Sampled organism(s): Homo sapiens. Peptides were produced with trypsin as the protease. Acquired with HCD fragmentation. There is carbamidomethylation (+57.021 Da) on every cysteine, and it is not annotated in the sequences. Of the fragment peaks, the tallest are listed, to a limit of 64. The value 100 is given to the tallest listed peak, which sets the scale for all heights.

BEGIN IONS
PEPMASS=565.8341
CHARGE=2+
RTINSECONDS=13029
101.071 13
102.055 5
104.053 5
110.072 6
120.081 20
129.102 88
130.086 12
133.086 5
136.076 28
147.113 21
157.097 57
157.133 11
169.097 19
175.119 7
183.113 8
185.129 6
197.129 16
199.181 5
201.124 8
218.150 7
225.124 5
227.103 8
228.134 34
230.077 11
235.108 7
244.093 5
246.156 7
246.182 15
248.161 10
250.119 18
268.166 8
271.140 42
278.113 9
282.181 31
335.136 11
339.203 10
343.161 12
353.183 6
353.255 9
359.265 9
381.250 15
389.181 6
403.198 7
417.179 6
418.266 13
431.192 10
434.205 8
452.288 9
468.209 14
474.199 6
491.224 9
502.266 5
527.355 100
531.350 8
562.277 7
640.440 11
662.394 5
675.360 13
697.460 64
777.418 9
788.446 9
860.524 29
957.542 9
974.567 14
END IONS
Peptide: (carb)-LNYGIPAIVK (0.99)
Modified residues: carbamylation on the N-terminus
Chemical formula: C53H87N13O14
Matched intensity: 66%
Cleavages seen: 8 of 9
From protein: Junction plakoglobin (JUP, P14923)
Organism: Homo sapiens
Order not fixed by the main ion series: P6-A7
Ions assigned: 129.10 [a1]; 130.09 [y1-NH3]; 136.08 [immonium Y]; 147.11 [y1]; 157.10 [b1]; 157.13 [int. AI-CO]; 169.10 [int. PA]; 185.13 [int. AI]; 246.18 [y2]; 250.12 [int. NY-CO]; 268.17 [int. GIP]; 271.14 [b2]; 278.11 [int. NY]; 282.18 [int. IPA]; 335.14 [int. NYG]; 339.20 [int. GIPA]; 359.27 [y3]; 381.25 [int. PAIV]; 417.18 [b3-NH3]; 434.21 [b3]; 474.20 [b4-NH3]; 491.22 [b4]; 527.36 [y5]; 640.44 [y6]; 697.46 [y7]; 860.52 [y8]; 957.54 [y9-NH3]; 974.57 [y9]